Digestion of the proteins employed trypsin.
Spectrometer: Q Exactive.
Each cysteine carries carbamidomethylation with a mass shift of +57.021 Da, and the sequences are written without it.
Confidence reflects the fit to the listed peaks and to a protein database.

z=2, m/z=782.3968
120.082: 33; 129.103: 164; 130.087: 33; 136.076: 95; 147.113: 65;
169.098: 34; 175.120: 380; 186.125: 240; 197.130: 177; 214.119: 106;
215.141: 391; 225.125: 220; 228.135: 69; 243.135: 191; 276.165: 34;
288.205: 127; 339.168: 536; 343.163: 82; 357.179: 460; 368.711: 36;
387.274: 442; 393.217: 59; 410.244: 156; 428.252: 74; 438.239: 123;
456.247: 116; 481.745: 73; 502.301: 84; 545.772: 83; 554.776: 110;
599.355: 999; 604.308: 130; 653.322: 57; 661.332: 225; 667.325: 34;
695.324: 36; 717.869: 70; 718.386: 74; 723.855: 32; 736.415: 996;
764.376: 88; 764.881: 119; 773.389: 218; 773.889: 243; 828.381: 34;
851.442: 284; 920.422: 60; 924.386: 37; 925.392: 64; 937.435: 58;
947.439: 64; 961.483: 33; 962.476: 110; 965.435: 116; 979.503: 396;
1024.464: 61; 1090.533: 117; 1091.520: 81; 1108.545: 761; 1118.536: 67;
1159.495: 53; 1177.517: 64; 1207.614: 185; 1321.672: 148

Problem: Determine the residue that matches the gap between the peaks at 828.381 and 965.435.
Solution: The separation is 137.054, consistent with histidine (H) at residue mass 137.059.

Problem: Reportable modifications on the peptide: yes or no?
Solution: No.

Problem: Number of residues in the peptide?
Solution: It contains 13 residues.

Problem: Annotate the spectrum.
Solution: 599.355 -> y5 | 736.415 -> y6 | 1108.545 -> y9 | 339.168 -> b3-H2O | 357.179 -> b3 | 387.274 -> y3 | 979.503 -> y8 | 215.141 -> a2 | 175.120 -> y1 | 851.442 -> y7 | 773.889 -> p-NH3 2+ | 186.125 -> int. NV-CO | 661.332 -> y11 2+ | 225.125 -> b2-H2O | 773.389 -> p-H2O 2+ | 243.135 -> b2 | 1207.614 -> y10 | 604.308 -> y10 2+ | 288.205 -> y2 | 438.239 -> b4-H2O | 1090.533 -> y9-H2O | 456.247 -> b4 | 965.435 -> b8 | 962.476 -> y8-NH3 | 554.776 -> y9 2+ | 214.119 -> int. NV | 502.301 -> y4 | 545.772 -> y9-H2O 2+ | 343.163 -> int. NVE | 1091.520 -> y9-NH3 | 428.252 -> a4 | 481.745 -> y8-NH3 2+ | 717.869 -> y12 2+ | 228.135 -> int. LN | 1177.517 -> b10 | 368.711 -> y6 2+ | 828.381 -> b7 | 961.483 -> y8-H2O

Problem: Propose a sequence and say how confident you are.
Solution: ELNVEQDHPDVLR 0.99

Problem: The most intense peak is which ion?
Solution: m/z 599.355 is labelled y5, which refers to the last 5 residues (PDVLR), charge 1+.

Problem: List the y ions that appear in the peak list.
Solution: y1, y2, y3, y4, y5, y6, y7, y8, y9, y10, y11 and y12.